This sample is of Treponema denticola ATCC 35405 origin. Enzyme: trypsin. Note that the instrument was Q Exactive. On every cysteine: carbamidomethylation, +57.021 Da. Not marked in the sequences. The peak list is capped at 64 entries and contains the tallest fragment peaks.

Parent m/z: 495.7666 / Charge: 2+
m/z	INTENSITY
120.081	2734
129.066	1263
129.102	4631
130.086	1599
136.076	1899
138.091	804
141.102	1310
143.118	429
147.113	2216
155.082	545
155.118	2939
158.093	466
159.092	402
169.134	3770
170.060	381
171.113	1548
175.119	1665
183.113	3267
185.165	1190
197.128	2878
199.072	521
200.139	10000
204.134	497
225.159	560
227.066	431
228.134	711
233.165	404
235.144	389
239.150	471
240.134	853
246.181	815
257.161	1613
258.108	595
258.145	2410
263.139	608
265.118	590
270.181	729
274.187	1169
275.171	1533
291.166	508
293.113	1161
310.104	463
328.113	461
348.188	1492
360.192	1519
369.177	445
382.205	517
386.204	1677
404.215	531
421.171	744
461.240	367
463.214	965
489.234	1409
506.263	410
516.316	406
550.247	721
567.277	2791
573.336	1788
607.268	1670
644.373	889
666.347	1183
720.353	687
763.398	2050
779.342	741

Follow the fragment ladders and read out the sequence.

Given a precursor m/z of 495.7666 and a charge of 2+, the neutral mass equals 989.519 Da.

y ions in order from the C-terminus, measured from water plus a proton (19.018):
y1 147.113: +128.095 = K
y2 275.171: +128.058 = Q
y3 404.215: +129.044 = E
y4 567.277: +163.062 = Y
y5 666.347: +99.070 = V
y6 763.398: +97.051 = P
Between the last y ion and the whole peptide (MH+): 227.13 = perhaps A + R, or L/I + N, or Q + V (order unknown)

Sequence with mass gaps: [gap 227.13]PVYEQK.

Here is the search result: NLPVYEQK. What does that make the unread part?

227.13: NL, 227.127 by calculation
Whole peptide: calculated 989.518 Da, measured 989.519.

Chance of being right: 99%
Peak assignments:
- 129.10: y1-H2O+
- 130.09: y1-NH3+
- 136.08: immonium Y
- 147.11: y1+
- 200.14: a2+
- 228.13: b2+
- 257.16: y2-H2O+
- 258.15: y2-NH3+
- 275.17: y2+
- 360.19: internal-PVY
- 382.21: y6++
- 386.20: y3-H2O+
- 404.22: y3+
- 421.17: internal-YEQ
- 489.23: internal-PVYE
- 550.25: y4-NH3+
- 567.28: y4+
- 666.35: y5+
- 763.40: y6+